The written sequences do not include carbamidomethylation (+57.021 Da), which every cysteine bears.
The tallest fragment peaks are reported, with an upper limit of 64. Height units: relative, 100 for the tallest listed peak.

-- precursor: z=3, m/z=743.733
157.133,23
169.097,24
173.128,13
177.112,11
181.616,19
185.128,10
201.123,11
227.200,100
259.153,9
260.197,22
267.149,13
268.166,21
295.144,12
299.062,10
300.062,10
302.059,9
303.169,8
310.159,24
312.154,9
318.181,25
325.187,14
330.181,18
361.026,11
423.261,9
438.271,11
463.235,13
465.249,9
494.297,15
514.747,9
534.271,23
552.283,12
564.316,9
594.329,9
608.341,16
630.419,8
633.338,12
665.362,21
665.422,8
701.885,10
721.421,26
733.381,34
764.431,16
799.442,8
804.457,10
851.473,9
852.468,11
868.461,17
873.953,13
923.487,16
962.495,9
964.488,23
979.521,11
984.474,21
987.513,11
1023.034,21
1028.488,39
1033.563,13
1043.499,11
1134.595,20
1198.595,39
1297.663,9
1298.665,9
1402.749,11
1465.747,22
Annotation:
260.197  y2 +LK
423.261  y3 +Y
494.297  y4 +A
608.341  y5 +N
721.421  y6 +L
868.461  y7 +M(ox)
1028.488  y8 +C
514.747  y8++
1198.595  y10 +GL
1297.663  y11 +V
1465.747  y13 +PA
733.381  y13++
201.123  b2 +LS
594.329  b5 +FFV
665.362  b6 +A
764.431  b7 +V
804.457  y7-CH4SO
964.488  y8-CH4SO
1134.595  y10-CH4SO
330.181  b3-H2O
173.128  a2
268.166  internal-AVP
318.181  internal-FVA
325.187  internal-PAVG
438.271  internal-PAVGL
465.249  internal-FFVA
1298.665  y11 isotope
Best match: LSFFVAVPAVGLCM(ox)LNAYLK (99%)
PTMs: oxidation on M14; Theoretical neutral mass: 2228.1738 Da; Share of listed intensity explained: 46%; Source protein: Levy, isoform A (levy, Q9W1N3); Protein positions: 41-60; Protein's organism: Drosophila melanogaster; Residues whose order the peaks leave open: L1-S2, F3-V5, P8-A9, G11-L12, L19-K20

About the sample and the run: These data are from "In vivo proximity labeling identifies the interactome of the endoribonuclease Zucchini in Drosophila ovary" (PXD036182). Sampled organism(s): Drosophila melanogaster. The digest was prepared with trypsin. The fragmentation method was HCD, and the measurements were made on Orbitrap Eclipse.